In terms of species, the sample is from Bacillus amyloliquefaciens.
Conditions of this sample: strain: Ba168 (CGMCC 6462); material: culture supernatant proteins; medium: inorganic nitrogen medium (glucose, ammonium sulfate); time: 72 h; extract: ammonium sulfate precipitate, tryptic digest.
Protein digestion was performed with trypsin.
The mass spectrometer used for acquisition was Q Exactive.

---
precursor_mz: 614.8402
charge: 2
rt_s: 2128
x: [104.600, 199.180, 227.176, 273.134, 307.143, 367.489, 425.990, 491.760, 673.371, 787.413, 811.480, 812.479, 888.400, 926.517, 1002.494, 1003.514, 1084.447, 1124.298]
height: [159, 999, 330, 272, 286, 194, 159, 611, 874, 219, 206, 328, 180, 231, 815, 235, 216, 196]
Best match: ILSQNPGLVC(+57.02)K (confidence 90%)
Modifications: carbamidomethylation on C10; Monoisotopic mass: 1227.6645 Da; Error: +1.1 ppm; Backbone bonds with an ion: 4 of 10; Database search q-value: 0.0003; Measured neutral mass: 1227.666 Da
Fragment annotation: y2 +C(+57.02)K = 307.143, y6 = 673.371, y7 +N = 787.413, y9 +SQ = 1002.494, b2 +IL = 227.176, a2 = 199.180